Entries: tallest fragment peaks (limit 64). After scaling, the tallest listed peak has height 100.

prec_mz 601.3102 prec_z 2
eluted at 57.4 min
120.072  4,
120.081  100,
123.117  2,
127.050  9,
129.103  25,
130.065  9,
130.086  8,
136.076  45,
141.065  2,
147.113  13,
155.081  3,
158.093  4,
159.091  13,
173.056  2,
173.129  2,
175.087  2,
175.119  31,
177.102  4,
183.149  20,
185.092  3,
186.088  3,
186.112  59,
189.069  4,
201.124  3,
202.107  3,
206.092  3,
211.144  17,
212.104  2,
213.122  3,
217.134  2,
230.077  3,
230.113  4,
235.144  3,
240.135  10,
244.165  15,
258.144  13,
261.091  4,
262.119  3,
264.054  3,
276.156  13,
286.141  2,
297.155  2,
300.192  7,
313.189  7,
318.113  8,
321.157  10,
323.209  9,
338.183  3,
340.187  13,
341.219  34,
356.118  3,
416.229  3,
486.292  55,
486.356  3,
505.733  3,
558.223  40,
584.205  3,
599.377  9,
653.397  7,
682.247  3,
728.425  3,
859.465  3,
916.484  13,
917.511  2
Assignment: GDLGMEIPIEK (confidence 99%)
Modifications: none
Chemical formula: C52H88N12O18S
Precursor mass error: -0.1 ppm
Bonds covered: 8 of 10
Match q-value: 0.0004
Neutral mass: 1200.606 Da
Stretches of unproven order: G1-D2, P8-I9
Interpreted peaks:
m/z 486.292: y4+
m/z 129.103: y1-H2O+
m/z 916.484: y8+
m/z 276.156: y2+
m/z 147.113: y1+
m/z 258.144: a3+
m/z 599.377: y5+
m/z 130.086: y1-NH3+
m/z 300.192: y5++
m/z 728.425: y6+
m/z 859.465: y7+
m/z 173.056: b2+
m/z 286.141: b3+

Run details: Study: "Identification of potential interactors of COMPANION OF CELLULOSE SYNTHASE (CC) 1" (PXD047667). Sample: Arabidopsis thaliana. Conditions of this sample: material: seedlings; time: 10 days growth; medium: liquid half-strength Murashige and Skoog with 1% sucrose; extract: microsomal fraction, anti-GFP immunoprecipitation. Peptides were produced with trypsin as the protease. Acquisition details: instrument Q Exactive HF, fragmentation HCD.